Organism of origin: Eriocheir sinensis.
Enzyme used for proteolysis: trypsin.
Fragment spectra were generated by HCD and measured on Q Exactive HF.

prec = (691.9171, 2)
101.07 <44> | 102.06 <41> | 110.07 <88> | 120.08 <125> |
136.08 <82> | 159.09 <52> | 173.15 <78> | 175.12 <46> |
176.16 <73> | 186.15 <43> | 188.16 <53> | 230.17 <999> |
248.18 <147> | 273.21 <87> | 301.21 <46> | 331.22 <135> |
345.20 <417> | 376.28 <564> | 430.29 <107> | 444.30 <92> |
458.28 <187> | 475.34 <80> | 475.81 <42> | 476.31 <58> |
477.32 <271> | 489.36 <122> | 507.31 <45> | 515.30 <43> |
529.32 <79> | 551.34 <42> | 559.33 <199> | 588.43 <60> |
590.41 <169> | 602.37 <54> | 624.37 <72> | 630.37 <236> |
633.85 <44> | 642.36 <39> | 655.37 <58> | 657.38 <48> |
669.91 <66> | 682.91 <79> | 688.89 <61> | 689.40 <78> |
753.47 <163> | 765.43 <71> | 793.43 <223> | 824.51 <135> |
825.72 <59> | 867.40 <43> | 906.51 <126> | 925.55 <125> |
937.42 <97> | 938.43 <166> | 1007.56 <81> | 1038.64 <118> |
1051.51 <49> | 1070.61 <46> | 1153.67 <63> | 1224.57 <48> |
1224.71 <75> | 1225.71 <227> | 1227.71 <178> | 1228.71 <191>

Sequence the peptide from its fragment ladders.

A precursor at m/z 691.9171 with charge 2+ means a neutral mass of 1381.820 Da.

Beginning at water plus a proton (19.018), read the y ions from the C-terminus:
y1 376.28: +357.26 = K(+229.16)
y2 477.32: +101.04 = T
y3 590.41: +113.09 = L/I
y4 753.47: +163.06 = Y
y5 824.51: +71.04 = A
y6 925.55: +101.04 = T
y7 1038.64: +113.09 = L/I
How far from the last y ion to MH+? 344.19 = D with the terminal +229.16

The b series goes from the N-terminus, and its starting value is a proton (1.007):
b1 345.20: +344.19 = D with the terminal +229.16
b2 458.28: +113.08 = L/I
b3 559.33: +101.05 = T
b4 630.37: +71.04 = A
b5 793.43: +163.06 = Y
b6 906.51: +113.08 = L/I
b7 1007.56: +101.05 = T
Gap between the last b ion and the whole peptide (MH+, less water): 357.26 = K(+229.16)

Assigned peptide [TMT6plex]-DLTAYLTK[TMT6plex], theoretical mass 1381.822 Da. The ladders do not distinguish L from I.

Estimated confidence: almost certain, 99%
Fragment matches: {"376.28": "y1", "477.32": "y2", "590.41": "y3", "753.47": "y4", "824.51": "y5", "925.55": "y6", "1038.64": "y7", "345.20": "b1", "458.28": "b2", "559.33": "b3", "630.37": "b4", "793.43": "b5", "906.51": "b6", "1007.56": "b7", "430.29": "a2", "602.37": "a4", "765.43": "a5", "682.91": "parent-H2O++", "136.08": "immonium Y", "230.17": "cleaved tag"}